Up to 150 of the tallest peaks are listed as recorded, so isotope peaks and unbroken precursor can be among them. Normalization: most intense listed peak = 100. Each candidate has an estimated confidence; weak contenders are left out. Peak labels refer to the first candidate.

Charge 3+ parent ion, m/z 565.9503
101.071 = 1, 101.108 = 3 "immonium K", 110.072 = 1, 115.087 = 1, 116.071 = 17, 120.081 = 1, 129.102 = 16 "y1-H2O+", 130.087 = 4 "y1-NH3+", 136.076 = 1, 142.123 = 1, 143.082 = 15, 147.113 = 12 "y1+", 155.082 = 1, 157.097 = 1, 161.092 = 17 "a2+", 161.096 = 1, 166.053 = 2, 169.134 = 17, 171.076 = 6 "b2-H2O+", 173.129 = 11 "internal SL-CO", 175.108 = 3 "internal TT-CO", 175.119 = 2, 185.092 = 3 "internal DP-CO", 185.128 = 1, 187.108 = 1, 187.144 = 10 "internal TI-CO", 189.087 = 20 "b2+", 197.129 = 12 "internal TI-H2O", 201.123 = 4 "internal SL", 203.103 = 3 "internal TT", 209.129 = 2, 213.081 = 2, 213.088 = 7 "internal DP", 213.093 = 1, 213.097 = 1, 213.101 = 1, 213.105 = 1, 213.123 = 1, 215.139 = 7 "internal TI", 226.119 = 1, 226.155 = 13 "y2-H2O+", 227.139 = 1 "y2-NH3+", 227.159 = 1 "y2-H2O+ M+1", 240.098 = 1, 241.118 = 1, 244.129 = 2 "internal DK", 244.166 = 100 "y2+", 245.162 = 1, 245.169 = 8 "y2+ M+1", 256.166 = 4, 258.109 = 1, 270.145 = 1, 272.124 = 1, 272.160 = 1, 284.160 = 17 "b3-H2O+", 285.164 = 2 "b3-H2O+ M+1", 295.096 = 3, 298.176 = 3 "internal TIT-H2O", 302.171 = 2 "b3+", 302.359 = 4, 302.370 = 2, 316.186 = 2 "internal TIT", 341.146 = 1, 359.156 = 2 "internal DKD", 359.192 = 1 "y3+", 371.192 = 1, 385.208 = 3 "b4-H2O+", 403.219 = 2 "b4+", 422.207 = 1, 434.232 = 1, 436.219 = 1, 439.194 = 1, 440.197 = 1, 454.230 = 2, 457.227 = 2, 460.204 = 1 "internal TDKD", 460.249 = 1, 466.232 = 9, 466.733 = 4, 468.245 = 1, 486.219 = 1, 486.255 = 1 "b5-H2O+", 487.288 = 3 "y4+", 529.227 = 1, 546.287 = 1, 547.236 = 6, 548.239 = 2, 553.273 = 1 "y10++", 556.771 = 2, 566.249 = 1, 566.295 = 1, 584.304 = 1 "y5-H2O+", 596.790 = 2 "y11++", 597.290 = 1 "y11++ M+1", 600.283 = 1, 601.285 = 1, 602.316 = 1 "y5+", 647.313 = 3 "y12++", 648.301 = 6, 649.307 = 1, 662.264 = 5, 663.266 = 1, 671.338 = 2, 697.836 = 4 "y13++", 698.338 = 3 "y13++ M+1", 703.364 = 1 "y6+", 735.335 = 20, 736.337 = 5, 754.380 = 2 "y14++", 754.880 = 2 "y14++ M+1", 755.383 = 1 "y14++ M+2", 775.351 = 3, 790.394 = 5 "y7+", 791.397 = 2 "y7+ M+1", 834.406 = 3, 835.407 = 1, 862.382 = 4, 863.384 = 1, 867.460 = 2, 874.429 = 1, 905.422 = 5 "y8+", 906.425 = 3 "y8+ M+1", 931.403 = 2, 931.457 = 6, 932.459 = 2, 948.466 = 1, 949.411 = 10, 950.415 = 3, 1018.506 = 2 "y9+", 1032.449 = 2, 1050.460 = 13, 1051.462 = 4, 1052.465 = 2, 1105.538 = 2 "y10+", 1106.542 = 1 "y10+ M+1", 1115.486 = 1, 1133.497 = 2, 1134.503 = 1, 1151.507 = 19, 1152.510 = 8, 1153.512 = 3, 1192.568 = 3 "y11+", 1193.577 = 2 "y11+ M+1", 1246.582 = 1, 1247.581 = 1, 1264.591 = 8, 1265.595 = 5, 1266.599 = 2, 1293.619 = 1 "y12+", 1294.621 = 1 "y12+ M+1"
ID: STITTSSLDSTDKDPK
ID confidence: 0.99
PTMs: none; Molecular formula: C69H118N18O31; Residues the ladder does not order: S1-T2

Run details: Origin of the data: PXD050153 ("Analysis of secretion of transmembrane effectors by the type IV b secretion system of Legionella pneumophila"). The biological source of the sample is Legionella pneumophila. The enzyme used for digestion was trypsin. The mass spectrometer used was Q Exactive, with HCD as the fragmentation method.